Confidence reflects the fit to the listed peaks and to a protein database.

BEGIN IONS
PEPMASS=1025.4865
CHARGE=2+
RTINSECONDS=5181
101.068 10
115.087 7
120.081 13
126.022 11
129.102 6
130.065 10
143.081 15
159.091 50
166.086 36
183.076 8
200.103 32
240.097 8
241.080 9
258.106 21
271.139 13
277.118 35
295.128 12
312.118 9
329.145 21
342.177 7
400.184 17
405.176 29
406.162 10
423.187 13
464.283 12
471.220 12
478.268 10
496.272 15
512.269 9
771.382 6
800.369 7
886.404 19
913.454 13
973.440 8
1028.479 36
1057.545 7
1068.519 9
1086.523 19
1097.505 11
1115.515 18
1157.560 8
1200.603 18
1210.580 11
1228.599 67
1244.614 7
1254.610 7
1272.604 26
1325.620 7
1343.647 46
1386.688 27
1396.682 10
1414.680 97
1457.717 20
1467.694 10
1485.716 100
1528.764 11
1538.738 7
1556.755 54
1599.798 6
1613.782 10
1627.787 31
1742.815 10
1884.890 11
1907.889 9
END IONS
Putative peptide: AAPGDRTMLDSLWAAAQEF, 99%
Modified residues: none
Formula: C90H136N24O29S
Matched intensity: 74%
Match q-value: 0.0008
Protein: Triokinase/FMN cyclase (Tkfc, Q8VC30)
Protein positions: 488-506
Taxon: Mus musculus
Neutral mass: 2048.958 Da
Stretches of unproven order: P3-M8
Fragment annotation: 166.086 [y1]; 295.128 [y2]; 423.187 [y3]; 1907.889 [y17]; 143.081 [b2]; 800.369 [b8]; 913.454 [b9]; 1028.479 [b10]; 1115.515 [b11]; 1228.599 [b12]; 1414.680 [b13]; 1485.716 [b14]; 1556.755 [b15]; 1627.787 [b16]; 1884.890 [b18]; 277.118 [y2-H2O]; 405.176 [y3-H2O]; 406.162 [y3-NH3]; 1097.505 [b11-H2O]; 1210.580 [b12-H2O]; 1467.694 [b14-H2O]; 1538.738 [b15-H2O]; 115.087 [a2]; 1200.603 [a12]; 1386.688 [a13]; 1457.717 [a14]; 1528.764 [a15]; 1599.798 [a16]; 200.103 [int. AQ]; 240.097 [int. QE-H2O]; 258.106 [int. QE]; 271.139 [int. AAQ]; 329.145 [int. AQE]; 342.177 [int. AAAQ]; 400.184 [int. AAQE]; 120.081 [immonium F]; 159.091 [immonium W]

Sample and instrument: The sample was prepared from Mus musculus. These peptides were analyzed without prior protease digestion. Data acquired on Q Exactive.